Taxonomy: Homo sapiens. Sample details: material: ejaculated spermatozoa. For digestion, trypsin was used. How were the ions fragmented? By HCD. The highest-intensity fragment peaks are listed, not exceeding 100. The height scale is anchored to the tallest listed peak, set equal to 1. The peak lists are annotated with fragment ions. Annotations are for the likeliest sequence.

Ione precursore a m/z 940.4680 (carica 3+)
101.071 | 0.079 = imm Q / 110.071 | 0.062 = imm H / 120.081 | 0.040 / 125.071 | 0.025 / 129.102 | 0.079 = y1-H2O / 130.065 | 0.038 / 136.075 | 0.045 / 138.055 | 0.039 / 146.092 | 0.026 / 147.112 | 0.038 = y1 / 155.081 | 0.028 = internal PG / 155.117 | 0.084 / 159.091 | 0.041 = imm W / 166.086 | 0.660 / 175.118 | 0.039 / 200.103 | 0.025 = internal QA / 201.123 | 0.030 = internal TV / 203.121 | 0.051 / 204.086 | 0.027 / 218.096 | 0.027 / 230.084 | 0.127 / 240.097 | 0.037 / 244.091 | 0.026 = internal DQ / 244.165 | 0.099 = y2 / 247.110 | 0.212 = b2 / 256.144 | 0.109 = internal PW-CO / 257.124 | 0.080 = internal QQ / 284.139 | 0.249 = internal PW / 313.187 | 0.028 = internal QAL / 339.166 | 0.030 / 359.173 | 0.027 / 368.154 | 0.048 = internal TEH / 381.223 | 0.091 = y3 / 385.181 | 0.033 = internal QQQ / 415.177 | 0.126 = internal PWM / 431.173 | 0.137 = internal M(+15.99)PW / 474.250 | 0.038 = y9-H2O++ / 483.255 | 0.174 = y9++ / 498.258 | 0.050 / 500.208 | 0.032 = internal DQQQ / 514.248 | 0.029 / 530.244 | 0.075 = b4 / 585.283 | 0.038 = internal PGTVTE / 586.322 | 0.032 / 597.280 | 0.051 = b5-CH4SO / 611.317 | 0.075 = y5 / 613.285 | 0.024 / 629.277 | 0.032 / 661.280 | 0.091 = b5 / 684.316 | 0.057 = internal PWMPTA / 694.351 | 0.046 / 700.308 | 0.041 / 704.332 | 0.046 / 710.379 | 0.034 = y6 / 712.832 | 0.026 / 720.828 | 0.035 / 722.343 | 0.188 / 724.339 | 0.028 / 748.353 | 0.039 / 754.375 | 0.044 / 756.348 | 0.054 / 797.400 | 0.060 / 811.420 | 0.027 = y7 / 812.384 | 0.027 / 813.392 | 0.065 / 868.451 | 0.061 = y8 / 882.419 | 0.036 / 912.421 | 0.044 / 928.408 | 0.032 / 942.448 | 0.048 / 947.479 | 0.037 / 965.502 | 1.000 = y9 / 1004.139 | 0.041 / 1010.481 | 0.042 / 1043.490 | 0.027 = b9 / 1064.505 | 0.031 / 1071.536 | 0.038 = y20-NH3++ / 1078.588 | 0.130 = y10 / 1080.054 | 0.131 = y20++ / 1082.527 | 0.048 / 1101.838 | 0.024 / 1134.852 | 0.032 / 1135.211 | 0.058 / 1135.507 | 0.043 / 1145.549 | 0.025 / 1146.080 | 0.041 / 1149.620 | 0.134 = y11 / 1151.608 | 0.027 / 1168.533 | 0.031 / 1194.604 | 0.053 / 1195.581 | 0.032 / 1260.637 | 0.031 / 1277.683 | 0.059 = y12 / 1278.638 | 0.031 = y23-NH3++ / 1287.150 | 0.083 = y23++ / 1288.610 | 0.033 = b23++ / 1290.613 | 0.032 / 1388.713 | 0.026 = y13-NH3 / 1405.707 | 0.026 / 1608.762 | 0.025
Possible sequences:
1. VM(+15.99)PWMPTALDQQQQALPGTVTEHPK (0.99)
Modifications: oxidation on M2 | Elemental formula: C124H195N33O38S2 | Calculated mass: 2818.3782 Da | Precursor mass error: +1.4 ppm | Bonds covered: 15 of 24 | Residues the ladder does not order: V1-M2, P3-W4, P6-L9, D10-Q13, T21-E22